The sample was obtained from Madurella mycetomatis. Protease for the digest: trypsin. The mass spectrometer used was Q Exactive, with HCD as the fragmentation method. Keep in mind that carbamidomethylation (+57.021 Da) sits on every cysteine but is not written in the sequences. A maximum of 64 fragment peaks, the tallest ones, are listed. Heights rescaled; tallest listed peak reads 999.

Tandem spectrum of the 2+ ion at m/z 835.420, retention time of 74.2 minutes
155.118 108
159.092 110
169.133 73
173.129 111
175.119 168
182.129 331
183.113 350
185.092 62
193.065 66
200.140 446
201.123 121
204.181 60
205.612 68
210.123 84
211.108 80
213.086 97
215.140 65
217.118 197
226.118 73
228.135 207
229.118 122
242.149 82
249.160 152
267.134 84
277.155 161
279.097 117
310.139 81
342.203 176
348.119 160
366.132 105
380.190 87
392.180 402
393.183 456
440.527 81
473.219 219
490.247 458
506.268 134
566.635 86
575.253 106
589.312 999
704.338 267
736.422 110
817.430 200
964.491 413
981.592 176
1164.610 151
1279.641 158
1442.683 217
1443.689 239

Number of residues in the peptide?
A total of 14 residues.

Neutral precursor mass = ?
By the relation M = (m/z − 1.00728) × 2, M is 1668.825 Da.

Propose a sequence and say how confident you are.
#1 QVYDSIFLDVPMSR, 0.99

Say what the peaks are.
y_5 (589.312), y_4 (490.247), a_2 (200.140), y_8 (964.491), int SI-18 (183.113), y_6 (704.338), y_12 iso1 (1443.689), y_4-17 (473.219), y_12 (1442.683), b_2 (228.135), y_7 (817.430), y_1 (175.119), int YDS-18 (348.119), y_11 (1279.641), y_10 (1164.610), int LD (229.118), int SI (201.123), int YD (279.097), int SI-28 (173.129), b_5-18 (575.253), int YDS (366.132), b_2-18 (210.123), b_2-17 (211.108)